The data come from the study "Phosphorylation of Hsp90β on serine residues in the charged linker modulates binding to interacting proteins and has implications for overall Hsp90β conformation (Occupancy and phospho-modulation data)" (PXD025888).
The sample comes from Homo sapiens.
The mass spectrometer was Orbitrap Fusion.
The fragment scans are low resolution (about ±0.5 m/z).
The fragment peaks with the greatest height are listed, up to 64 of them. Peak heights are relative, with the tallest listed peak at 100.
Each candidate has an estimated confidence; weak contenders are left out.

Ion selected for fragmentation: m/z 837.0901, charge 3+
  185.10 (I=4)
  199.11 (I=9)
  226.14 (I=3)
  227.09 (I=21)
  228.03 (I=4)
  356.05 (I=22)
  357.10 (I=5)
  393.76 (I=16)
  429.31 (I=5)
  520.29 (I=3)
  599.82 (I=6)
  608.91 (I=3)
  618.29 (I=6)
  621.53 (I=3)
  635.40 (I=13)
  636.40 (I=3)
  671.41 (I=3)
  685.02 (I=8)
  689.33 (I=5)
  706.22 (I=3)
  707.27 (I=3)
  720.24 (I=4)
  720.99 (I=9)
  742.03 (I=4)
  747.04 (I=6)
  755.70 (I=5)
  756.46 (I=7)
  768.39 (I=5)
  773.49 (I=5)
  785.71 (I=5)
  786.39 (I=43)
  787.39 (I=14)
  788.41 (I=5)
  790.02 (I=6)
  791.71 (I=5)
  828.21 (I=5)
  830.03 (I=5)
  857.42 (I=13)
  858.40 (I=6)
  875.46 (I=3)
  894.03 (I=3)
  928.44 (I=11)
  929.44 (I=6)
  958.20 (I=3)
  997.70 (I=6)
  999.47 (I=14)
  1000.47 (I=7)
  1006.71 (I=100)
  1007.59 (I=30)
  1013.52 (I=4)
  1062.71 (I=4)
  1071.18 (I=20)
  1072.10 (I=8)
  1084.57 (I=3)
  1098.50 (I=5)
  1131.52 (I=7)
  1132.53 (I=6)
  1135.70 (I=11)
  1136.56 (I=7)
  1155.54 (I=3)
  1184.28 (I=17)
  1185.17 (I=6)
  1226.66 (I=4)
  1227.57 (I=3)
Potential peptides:
- AAPEEPQQR(+10)PPEAVAAAPAGTTSSR(+10) (0.99)
Modifications: a heavy SILAC label on R9 and a heavy SILAC label on R25 | Theoretical neutral mass: 2508.2472 Da | Precursor error: +0.5 ppm | Matched intensity: 52% | Protein: E3 ubiquitin-protein ligase ZFP91 (ZFP91, Q96JP5) | Protein positions: 24-48 | Organism: Homo sapiens | Measured neutral mass: 2508.248 Da
Assignments:
y1	185.10
y8++	393.76
y6	618.29
y7	689.33
y8-H2O	768.39
y8	786.39
y8 iso1	787.39
y17++	830.03
y9	857.42
y9 iso1	858.40
y18++	894.03
y10	928.44
y10 iso1	929.44
y19++	958.20
y11	999.47
y20++	1006.71
y21++	1071.18
y12	1098.50
y22++	1135.70
y23++	1184.28